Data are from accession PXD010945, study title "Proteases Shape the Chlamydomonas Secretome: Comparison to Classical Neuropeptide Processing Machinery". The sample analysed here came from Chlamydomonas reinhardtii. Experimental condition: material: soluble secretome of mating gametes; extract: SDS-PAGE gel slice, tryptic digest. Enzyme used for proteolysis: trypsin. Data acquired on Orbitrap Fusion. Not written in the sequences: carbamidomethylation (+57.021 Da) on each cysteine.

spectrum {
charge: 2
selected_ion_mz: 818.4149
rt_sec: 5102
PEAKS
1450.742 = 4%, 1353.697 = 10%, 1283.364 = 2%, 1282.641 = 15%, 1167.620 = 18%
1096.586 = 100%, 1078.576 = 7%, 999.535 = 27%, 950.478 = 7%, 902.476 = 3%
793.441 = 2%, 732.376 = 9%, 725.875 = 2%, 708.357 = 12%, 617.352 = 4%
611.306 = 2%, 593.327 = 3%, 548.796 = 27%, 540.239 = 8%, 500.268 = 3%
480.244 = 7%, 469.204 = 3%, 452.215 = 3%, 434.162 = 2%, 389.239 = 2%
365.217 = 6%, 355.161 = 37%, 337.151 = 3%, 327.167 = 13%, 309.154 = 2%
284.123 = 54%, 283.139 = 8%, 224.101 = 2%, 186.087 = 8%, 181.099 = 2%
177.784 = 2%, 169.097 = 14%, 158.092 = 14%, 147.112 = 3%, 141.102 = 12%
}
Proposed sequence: NAPADAPPAVDLDLEK
Confidence: near certain
Mods: none | Chemical formula: C71H114N18O26 | Error: +0.0 ppm | Measured neutral mass: 1634.815 Da | Stretches of unproven order: N1-A2, A9-V10, L12-D13, L14-E15
Assignments:
141.102	int. AP-28
147.112	y1
158.092	a2
169.097	int. AP
186.087	b2
283.139	b3
284.123	int. PAD
337.151	b4-17
355.161	int. APAD
365.217	int. PPAV
389.239	y3
452.215	int. PADAP
469.204	b5
480.244	int. PPAVD
500.268	y9^2
540.239	b6
548.796	y10^2
593.327	int. PPAVDL
611.306	int. PAVDLD
617.352	y5
725.875	y14^2
732.376	y6
902.476	y8
999.535	y9
1078.576	y10-18
1096.586	y10
1167.620	y11
1282.641	y12
1353.697	y13
1450.742	y14